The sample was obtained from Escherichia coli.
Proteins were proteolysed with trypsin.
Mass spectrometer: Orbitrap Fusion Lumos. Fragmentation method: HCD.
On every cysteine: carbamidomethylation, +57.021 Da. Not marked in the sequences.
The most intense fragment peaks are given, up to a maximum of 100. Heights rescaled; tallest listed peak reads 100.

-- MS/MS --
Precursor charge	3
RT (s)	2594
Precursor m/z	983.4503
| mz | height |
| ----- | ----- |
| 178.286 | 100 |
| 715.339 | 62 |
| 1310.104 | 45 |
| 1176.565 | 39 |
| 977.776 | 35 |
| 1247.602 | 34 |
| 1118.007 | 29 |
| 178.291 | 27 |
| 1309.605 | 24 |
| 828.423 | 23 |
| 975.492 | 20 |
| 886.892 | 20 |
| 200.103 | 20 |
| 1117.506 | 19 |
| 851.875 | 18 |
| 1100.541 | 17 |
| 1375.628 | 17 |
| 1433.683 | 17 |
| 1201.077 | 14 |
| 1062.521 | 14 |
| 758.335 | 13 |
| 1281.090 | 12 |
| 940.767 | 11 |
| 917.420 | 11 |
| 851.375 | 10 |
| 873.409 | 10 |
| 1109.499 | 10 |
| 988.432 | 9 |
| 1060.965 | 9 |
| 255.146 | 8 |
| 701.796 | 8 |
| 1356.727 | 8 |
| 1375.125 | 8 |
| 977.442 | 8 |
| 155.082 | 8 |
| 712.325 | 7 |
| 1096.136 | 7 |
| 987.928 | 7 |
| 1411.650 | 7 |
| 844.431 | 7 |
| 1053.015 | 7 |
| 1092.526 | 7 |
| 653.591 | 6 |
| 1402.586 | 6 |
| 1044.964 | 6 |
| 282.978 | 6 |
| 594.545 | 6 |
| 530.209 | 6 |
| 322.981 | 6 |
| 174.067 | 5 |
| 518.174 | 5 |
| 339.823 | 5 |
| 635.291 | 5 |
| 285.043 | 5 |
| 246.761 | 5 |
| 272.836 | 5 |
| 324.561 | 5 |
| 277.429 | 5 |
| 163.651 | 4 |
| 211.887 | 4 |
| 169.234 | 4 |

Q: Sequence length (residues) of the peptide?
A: 27 residues long.

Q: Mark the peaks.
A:
m/z 715.339: y6
m/z 828.423: y7
m/z 975.492: y8
m/z 1062.521: y9
m/z 1176.565: y10
m/z 1247.602: y11
m/z 1433.683: y12
m/z 1100.541: y19++
m/z 1201.077: y21++
m/z 1281.090: y22++
m/z 1309.605: y23++
m/z 1375.125: y24++
m/z 940.767: y25+++
m/z 200.103: b3
m/z 1402.586: b14
m/z 701.796: b14++
m/z 758.335: b15++
m/z 851.375: b16++
m/z 886.892: b17++
m/z 1060.965: b20++
m/z 1117.506: b21++
m/z 977.442: parent-H2O+++
m/z 977.776: parent-NH3+++
m/z 851.875: b16++ isotope
m/z 1118.007: b21++ isotope
m/z 1310.104: y23++ isotope
m/z 1375.628: y24++ isotope

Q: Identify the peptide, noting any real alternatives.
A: GAAMGCSNPHPHGQIWANSFLPNEAER (0.99)